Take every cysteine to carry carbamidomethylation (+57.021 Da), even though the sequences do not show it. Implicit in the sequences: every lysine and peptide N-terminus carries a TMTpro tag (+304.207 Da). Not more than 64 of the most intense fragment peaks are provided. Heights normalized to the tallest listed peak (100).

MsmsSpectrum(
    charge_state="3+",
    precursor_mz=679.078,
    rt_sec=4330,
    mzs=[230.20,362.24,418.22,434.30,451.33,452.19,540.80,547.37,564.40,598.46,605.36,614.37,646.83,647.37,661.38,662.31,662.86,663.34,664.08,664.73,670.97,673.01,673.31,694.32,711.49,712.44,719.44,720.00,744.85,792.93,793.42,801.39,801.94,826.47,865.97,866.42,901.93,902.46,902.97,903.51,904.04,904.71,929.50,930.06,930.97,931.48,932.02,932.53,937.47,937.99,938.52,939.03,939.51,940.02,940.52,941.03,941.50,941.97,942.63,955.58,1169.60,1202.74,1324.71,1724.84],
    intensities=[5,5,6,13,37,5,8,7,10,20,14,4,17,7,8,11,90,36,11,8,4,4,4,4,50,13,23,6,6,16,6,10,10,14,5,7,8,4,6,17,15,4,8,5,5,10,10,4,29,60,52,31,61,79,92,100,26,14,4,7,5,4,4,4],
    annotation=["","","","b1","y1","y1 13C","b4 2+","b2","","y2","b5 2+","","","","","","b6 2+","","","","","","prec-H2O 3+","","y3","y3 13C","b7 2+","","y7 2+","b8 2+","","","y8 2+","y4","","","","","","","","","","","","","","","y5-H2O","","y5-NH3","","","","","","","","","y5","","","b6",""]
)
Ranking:
#1 ELTKEDLFK | 99%
Mods: only the fixed ones; Molecular formula: C75[13C]21H158N14[15N]6O26; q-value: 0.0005; Protein: Sororin (CDCA5, Q96FF9); Protein positions: 96-104; Taxon: Homo sapiens; Measured neutral mass: 2034.212 Da; Residues whose order the peaks leave open: T3-K4

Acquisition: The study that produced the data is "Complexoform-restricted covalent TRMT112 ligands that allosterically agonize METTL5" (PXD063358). The sample originates from Homo sapiens. Conditions of this sample: strain: Ramos; material: cells; extract: streptavidin enrichment of probe-labelled proteins (protein-directed ABPP); method: TMT multiplex, MS3, Orbitrap; multiplexed conditions: DMSO or competitors FWG-1A, FWG-1B, FWG-2A, FWG-2B (50 µM, 3 h) followed by alkyne probes FWG-3A, FWG-3B, FWG-4A, FWG-4B (10 µM, 1 h); fraction: 08. The enzyme used for digestion was trypsin. MS/MS fragmentation: CID. The fragment scans are low resolution (about ±0.5 m/z).